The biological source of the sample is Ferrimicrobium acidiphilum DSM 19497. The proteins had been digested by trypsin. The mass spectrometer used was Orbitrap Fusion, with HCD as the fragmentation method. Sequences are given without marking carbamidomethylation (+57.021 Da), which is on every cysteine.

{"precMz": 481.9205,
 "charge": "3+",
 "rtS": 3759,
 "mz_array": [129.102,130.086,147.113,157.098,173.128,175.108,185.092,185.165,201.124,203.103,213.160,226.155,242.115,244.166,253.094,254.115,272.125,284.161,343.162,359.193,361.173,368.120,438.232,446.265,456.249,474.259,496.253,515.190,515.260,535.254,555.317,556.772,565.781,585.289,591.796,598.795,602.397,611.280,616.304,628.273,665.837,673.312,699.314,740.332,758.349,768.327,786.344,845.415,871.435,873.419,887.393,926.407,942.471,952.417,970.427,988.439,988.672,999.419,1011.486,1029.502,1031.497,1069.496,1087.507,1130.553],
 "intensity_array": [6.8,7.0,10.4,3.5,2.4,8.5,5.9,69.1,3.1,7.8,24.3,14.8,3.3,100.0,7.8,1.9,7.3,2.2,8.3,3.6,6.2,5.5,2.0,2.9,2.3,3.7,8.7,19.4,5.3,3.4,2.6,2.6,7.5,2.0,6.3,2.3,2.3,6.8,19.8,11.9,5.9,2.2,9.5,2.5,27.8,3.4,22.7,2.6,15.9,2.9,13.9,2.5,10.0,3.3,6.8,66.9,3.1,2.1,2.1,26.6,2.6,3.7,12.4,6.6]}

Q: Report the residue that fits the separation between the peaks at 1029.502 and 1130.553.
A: Delta = 101.051; match: threonine (T) (residue mass 101.048).

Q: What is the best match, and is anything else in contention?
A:
1) IVTTSAIFDHDPK	99%

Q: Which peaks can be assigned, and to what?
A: 147.113 y1; 244.166 y2; 359.193 y3; 496.253 y4; 611.280 y5; 758.349 y6; 871.435 y7; 942.471 y8; 1029.502 y9; 515.260 y9 2+; 1130.553 y10; 565.781 y10 2+; 616.304 y11 2+; 665.837 y12 2+; 213.160 b2; 129.102 y1-H2O; 130.086 y1-NH3; 226.155 y2-H2O; 740.332 y6-H2O; 1011.486 y9-H2O; 556.772 y10-H2O 2+; 555.317 b6-H2O; 591.796 b11-H2O 2+; 185.165 a2; 173.128 internal VT-CO; 175.108 internal TT-CO; 185.092 internal TT-H2O; 201.124 internal VT; 203.103 internal TT; 253.094 internal DH; 361.173 internal TTSA; 368.120 internal DHD; 515.190 internal FDHD

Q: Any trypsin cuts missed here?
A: None present.

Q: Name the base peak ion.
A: m/z 244.166 is labelled y2, which refers to the last 2 residues (PK), charge 1+.

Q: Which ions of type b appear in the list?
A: b2.